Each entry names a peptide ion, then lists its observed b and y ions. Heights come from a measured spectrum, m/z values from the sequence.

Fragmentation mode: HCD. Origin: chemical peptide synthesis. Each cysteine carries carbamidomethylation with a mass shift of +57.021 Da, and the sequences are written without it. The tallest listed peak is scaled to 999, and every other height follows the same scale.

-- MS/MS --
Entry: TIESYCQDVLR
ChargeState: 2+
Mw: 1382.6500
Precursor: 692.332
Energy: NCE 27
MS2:
175.119|100 [y1]
215.139|559 [b2]
288.203|110 [y2]
344.182|150 [b3]
387.271|90 [y3]
395.697|60 [y6++]
431.214|50 [b4]
477.229|90 [y7++]
502.298|110 [y4]
520.745|20 [y8++]
585.266|70 [y9++]
630.357|180 [y5]
641.808|20 [y10++]
790.388|420 [y6]
953.451|260 [y7]
1040.483|619 [y8]
1169.526|999 [y9]

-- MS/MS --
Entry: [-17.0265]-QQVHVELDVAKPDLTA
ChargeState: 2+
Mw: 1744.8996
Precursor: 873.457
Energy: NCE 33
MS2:
191.103|60 [y2]
240.098|70 [b2]
304.187|40 [y3]
339.166|20 [b3]
465.251|10 [y9++]
476.225|999 [b4]
516.266|390 [y5]
575.294|450 [b5]
644.361|150 [y6]
664.354|30 [b12++]
704.336|460 [b6]
715.398|60 [y7]
721.867|60 [b13++]
778.409|10 [b14++]
814.467|50 [y8]
817.420|180 [b7]
828.933|10 [b15++]
929.494|40 [y9]
932.447|509 [b8]
1031.516|310 [b9]
1042.578|40 [y10]
1102.553|280 [b10]
1171.620|90 [y11]
1230.648|80 [b11]
1270.689|50 [y12]
1407.748|10 [y13]

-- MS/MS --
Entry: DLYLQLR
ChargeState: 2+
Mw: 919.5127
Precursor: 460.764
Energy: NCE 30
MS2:
175.119|96 [y1]
229.118|223 [b2]
288.203|64 [y2]
346.708|32 [y5++]
392.182|42 [b3]
416.262|319 [y3]
529.346|595 [y4]
692.409|999 [y5]

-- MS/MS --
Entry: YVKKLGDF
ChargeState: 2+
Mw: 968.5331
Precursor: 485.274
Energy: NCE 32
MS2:
166.086|220 [y1]
263.139|130 [b2]
281.113|60 [y2]
338.135|20 [y3]
354.208|50 [y6++]
402.734|110 [b7++]
403.742|120 [y7++]
451.219|60 [y4]
519.329|30 [b4]
579.314|290 [y5]
707.409|999 [y6]
804.461|30 [b7]
806.477|190 [y7]

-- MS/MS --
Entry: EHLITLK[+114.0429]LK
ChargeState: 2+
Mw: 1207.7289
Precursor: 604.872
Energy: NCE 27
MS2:
147.113|80 [y1]
260.197|90 [y2]
267.109|909 [b2]
380.193|669 [b3]
493.277|150 [b4]
502.335|190 [y3]
540.350|330 [y8++]
594.325|40 [b5]
615.419|190 [y4]
707.409|40 [b6]
716.466|839 [y5]
829.551|899 [y6]
942.635|999 [y7]
949.547|50 [b7]
1062.631|40 [b8]

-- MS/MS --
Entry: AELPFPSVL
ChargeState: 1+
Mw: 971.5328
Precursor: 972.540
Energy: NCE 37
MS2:
132.102|40 [y1]
201.087|749 [b2]
231.170|470 [y2]
314.171|170 [b3]
318.202|130 [y3]
415.255|999 [y4]
558.292|20 [b5]
562.324|140 [y5]
659.376|50 [y6]
772.460|20 [y7]
841.445|10 [b8]